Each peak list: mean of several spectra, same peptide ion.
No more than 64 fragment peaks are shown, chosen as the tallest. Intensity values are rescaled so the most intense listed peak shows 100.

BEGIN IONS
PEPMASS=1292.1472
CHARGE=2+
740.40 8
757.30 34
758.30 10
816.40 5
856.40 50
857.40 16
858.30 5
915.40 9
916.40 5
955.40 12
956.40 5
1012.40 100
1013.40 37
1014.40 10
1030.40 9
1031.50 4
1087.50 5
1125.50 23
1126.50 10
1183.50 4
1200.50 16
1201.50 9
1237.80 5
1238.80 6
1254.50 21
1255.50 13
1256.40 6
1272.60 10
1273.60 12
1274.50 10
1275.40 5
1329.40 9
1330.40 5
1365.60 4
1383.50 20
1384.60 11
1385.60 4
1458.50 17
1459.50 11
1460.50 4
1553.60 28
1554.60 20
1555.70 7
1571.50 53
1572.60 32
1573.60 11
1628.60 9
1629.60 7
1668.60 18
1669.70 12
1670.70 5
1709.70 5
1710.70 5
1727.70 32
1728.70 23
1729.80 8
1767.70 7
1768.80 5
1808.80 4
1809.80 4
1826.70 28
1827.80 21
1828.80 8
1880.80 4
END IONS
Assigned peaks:
y7: 757.30
y7 13C: 758.30
b7: 816.40
y8: 856.40
y8 13C: 857.40
b8: 915.40
b8 13C: 916.40
y9: 955.40
y9 13C: 956.40
y10: 1012.40
y10 13C: 1013.40
b9: 1030.40
b9 13C: 1031.50
b10: 1087.50
y11: 1125.50
y11 13C: 1126.50
b11-NH3: 1183.50
b11: 1200.50
b11 13C: 1201.50
y12: 1254.50
y12 13C: 1255.50
b12: 1329.40
b12 13C: 1330.40
y13-H2O: 1365.60
y13: 1383.50
y13 13C: 1384.60
b13: 1458.50
b13 13C: 1459.50
y15: 1553.60
y15 13C: 1554.60
b14: 1571.50
b14 13C: 1572.60
b15: 1628.60
b15 13C: 1629.60
y16: 1668.60
y16 13C: 1669.70
b16-H2O: 1709.70
b16: 1727.70
b16 13C: 1728.70
y17: 1767.70
y17 13C: 1768.80
b17-H2O: 1808.80
b17: 1826.70
b17 13C: 1827.80
y18: 1880.80
Top candidate: IAQVQYLVDGLEEIGVVC[+57.0215]QQAGGH
Confidence in the match: high
Modified residues: carbamidomethylation on C18
Theoretical neutral mass: 2582.2799 Da
Intensity explained: 85%
Protein match: Tryptophanase (tnaA, P0A853)
Location: 335-358
Protein's organism: Escherichia coli
Order not fixed by the main ion series: I1-Y6, C18-H24

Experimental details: The material is from Escherichia coli. Which fragmentation method? CID. Low-resolution MS/MS; allow 0.5 m/z on fragment masses.